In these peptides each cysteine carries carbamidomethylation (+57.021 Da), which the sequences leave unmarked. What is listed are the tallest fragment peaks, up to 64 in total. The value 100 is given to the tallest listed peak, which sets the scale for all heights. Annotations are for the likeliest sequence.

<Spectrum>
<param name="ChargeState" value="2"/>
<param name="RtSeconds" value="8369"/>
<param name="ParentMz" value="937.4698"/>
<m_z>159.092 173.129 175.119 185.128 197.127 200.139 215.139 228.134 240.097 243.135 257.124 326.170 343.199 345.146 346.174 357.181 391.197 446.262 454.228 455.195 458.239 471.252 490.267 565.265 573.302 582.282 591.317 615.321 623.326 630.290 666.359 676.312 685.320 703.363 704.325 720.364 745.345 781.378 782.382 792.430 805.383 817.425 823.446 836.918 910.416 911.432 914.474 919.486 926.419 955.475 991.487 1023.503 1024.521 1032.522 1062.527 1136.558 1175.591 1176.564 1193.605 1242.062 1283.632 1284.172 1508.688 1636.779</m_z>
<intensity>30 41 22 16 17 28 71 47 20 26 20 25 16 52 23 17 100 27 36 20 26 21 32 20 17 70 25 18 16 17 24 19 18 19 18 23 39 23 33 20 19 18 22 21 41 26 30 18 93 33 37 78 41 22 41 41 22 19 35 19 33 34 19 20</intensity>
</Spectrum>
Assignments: b3 (391.20), y7 (926.42), y2 (345.15), b2 (228.13), y9 (1136.56), PDLQ internal (454.23), y10 (1283.63), b4 (490.27), a2 (200.14), IPD internal (326.17), b5 (591.32), b6-H2O (720.36), TFP internal (346.17), y3-H2O (455.20), b7-H2O (817.43), b5-H2O (573.30)
Best hit: NLYVTFPIPDLQQYY
Posterior probability: 99%
Molecular formula: C91H128N18O25
Calculated mass: 1872.9298 Da
Error: -2.5 ppm
Intensity explained: 32%
Backbone bonds with an ion: 7 of 14
Measured neutral mass: 1872.925 Da
Termini: one end was not made by the enzyme
Residues whose order the peaks leave open: N1-L2, P7-I8, P9-Q13

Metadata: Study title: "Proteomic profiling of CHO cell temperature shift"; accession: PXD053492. Organism of origin: Cricetulus griseus. Cells were lysed in RIPA buffer with sonication, then digested with trypsin by semi-automated SP3. Peptides were separated by nano C18 reversed-phase LC with a 150 min gradient and analysed by Orbitrap DDA (top 20 HCD) in positive mode. Sample details: strain: CHO-K1 (monoclonal antibody producing); material: cells; medium: SFM-II; treatment: temperature shift to 31 °C. enzyme=trypsin. The fragmentation method was HCD, and the measurements were made on Orbitrap Eclipse.